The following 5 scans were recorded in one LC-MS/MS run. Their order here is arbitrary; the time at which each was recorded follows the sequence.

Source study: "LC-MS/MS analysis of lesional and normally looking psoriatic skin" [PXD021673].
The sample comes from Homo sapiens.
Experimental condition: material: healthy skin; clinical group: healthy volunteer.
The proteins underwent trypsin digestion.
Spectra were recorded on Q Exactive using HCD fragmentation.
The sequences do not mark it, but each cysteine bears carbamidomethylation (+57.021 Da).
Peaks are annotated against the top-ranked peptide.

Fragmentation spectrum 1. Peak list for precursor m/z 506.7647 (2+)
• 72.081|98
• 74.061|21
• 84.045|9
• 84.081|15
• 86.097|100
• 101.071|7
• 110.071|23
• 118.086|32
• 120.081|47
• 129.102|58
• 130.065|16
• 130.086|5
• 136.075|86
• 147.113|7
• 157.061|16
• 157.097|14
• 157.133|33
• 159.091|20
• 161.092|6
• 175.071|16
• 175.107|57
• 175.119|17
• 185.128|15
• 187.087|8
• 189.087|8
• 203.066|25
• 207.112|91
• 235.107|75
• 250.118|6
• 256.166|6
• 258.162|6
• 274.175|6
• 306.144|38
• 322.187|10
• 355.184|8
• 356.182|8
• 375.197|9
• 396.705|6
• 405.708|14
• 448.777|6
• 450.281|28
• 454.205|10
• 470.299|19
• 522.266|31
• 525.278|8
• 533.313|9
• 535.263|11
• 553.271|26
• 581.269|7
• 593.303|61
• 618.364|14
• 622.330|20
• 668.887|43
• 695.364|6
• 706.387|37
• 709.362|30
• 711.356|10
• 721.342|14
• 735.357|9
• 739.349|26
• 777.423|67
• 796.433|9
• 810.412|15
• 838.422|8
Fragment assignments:
* 72.081 = immonium V
* 74.061 = immonium T
* 110.071 = immonium H
* 118.086 = y1
* 157.097 = y2-H2O
* 159.091 = immonium W
* 175.107 = y2
* 256.166 = y3-H2O
* 274.175 = y3
* 454.205 = b5
* 525.278 = a6
* 535.263 = b6-H2O
* 553.271 = b6
* 711.356 = a7
* 721.342 = b7-H2O
* 739.349 = b7
* 838.422 = b8
Putative peptide: GTHTGVWVGV, firm, 99%
Eluted at 52.6 min

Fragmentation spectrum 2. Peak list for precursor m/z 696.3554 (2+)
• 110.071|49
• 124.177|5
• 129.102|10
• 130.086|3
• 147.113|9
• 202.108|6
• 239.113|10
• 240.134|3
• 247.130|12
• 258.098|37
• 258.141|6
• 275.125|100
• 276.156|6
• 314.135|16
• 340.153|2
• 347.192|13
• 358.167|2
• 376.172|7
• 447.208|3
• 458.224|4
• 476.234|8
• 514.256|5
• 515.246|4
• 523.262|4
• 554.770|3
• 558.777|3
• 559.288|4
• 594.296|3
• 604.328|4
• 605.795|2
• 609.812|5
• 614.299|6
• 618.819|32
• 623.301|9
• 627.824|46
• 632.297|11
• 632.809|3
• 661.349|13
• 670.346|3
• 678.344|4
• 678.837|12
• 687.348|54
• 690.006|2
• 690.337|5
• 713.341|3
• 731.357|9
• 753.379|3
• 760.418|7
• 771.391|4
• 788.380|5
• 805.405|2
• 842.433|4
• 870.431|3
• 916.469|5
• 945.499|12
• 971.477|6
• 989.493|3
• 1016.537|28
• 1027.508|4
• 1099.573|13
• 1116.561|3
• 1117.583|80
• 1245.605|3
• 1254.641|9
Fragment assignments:
* 110.071 = immonium H
* 129.102 = y1-H2O
* 130.086 = y1-NH3
* 147.113 = y1
* 239.113 = int(HT)
* 247.130 = a2
* 258.141 = y2-H2O
* 275.125 = b2
* 276.156 = y2
* 347.192 = y3
* 376.172 = b3
* 447.208 = b4
* 458.224 = y4-H2O
* 476.234 = y4
* 514.256 = b10-H2O²⁺
* 523.262 = b10²⁺
* 558.777 = b11²⁺
* 604.328 = y5
* 614.299 = b12-H2O²⁺
* 618.819 = y12-H2O²⁺
* 623.301 = b12²⁺
* 627.824 = y12²⁺
* 661.349 = y6
* 687.348 = precursor-H2O²⁺
* 713.341 = b7-H2O
* 731.357 = b7
* 760.418 = y7
* 788.380 = b8
* 916.469 = b9
* 945.499 = y9
* 1016.537 = y10
* 1027.508 = b10-H2O
* 1099.573 = y11-H2O
* 1116.561 = b11
* 1117.583 = y11
* 1245.605 = b12
* 1254.641 = y12
Putative peptide: HHTAGQVGKEAEK, firm, 99%
Eluted at 17.5 min

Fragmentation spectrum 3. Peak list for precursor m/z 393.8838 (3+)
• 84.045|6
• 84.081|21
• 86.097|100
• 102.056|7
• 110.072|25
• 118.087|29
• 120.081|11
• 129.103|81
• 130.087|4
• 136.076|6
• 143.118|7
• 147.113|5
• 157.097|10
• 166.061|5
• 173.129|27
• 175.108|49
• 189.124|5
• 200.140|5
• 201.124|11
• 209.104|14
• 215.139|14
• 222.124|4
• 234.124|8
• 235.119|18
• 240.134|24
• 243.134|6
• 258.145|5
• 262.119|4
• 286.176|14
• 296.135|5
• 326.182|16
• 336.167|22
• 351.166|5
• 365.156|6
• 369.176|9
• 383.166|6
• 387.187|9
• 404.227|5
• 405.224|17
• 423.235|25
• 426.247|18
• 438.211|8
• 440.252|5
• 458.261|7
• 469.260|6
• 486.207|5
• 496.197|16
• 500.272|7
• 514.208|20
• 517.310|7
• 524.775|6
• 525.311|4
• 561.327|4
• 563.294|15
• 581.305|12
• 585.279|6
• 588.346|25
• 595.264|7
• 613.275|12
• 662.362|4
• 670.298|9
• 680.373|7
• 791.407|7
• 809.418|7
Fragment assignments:
* 84.045 = immonium E-H2O
* 84.081 = immonium K-NH3
* 86.097 = immonium L/I
* 102.056 = immonium E
* 110.072 = immonium H
* 189.124 = y2
* 215.139 = a2
* 240.134 = int(VGT-H2O)
* 243.134 = b2
* 258.145 = int(VGT)
* 326.182 = y3
* 336.167 = int(TPH)
* 369.176 = int(EKE-H2O)
* 387.187 = int(EKE)
* 405.224 = y4-H2O
* 423.235 = y4
* 469.260 = y9²⁺
* 500.272 = b4
* 524.775 = b10²⁺
* 563.294 = y6-H2O
* 581.305 = y6
* 662.362 = y7-H2O
* 680.373 = y7
* 791.407 = y8-H2O
* 809.418 = y8
Putative peptide: LEKEVGTPHGI, firm, 99%
Eluted at 32.8 min

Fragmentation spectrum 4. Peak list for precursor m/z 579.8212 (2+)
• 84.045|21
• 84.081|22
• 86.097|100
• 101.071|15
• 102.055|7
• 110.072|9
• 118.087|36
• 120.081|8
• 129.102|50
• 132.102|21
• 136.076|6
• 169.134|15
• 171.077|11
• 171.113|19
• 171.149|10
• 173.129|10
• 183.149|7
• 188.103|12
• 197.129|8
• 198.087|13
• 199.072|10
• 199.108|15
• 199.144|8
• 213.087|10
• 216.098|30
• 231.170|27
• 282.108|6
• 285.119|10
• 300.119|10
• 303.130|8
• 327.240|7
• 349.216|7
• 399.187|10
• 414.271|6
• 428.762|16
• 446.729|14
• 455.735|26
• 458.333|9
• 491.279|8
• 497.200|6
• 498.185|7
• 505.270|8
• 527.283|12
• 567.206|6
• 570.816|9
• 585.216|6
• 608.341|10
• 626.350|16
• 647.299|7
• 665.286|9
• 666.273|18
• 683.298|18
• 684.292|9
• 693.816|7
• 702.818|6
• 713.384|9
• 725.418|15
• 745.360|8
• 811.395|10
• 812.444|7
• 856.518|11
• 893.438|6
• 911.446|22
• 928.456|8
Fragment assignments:
* 84.045 = immonium Q-NH3
* 84.081 = immonium K-NH3
* 86.097 = immonium L/I
* 101.071 = a1
* 132.102 = y1
* 171.149 = int(VV-CO)
* 188.103 = a2
* 198.087 = b2-H2O
* 199.072 = b2-NH3
* 199.144 = int(VV)
* 213.087 = int(PD)
* 216.098 = b2
* 231.170 = y2
* 282.108 = int(SPD-H2O)
* 285.119 = b3-H2O
* 300.119 = int(SPD)
* 303.130 = b3
* 327.240 = int(VKV)
* 399.187 = int(PDSV)
* 414.271 = int(SVKV)
* 428.762 = y8²⁺
* 455.735 = b9-H2O²⁺
* 458.333 = y4
* 497.200 = b5-H2O
* 498.185 = b5-NH3
* 505.270 = b10-H2O²⁺
* 527.283 = int(PDSVK)
* 570.816 = precursor-H2O²⁺
* 585.216 = b6-NH3
* 626.350 = int(PDSVKV)
* 683.298 = b7-H2O
* 811.395 = b8-H2O
* 856.518 = y8
* 911.446 = b9-NH3
Putative peptide: QSSPDSVKVVI, firm, 99%
Eluted at 48.7 min

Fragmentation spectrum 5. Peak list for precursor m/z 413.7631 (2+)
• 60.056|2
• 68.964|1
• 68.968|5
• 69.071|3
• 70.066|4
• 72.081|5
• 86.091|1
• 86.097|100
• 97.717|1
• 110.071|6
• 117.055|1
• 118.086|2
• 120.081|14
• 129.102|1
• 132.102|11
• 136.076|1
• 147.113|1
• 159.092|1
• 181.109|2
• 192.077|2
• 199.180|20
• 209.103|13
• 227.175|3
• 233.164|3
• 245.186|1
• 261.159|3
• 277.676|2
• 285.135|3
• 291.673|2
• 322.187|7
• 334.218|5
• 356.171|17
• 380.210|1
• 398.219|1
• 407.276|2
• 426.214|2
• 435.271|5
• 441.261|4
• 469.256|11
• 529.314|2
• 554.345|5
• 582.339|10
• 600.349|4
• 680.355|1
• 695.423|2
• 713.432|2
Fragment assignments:
* 86.097 = immonium L/I
* 110.071 = immonium H
* 120.081 = immonium F
* 132.102 = y1
* 181.109 = int(AH-CO)
* 199.180 = a2
* 209.103 = int(AH)
* 227.175 = b2
* 233.164 = int(FL-CO)
* 245.186 = y2
* 261.159 = int(FL)
* 285.135 = int(HF)
* 291.673 = b5²⁺
* 322.187 = int(IAH)
* 356.171 = int(AHF)
* 398.219 = int(HFL)
* 407.276 = a4
* 435.271 = b4
* 469.256 = int(IAHF)
* 529.314 = y4
* 554.345 = a5
* 582.339 = b5
* 600.349 = y5
* 695.423 = b6
* 713.432 = y6
Putative peptide: IIAHFLI, firm, 98%
Eluted at 65.3 min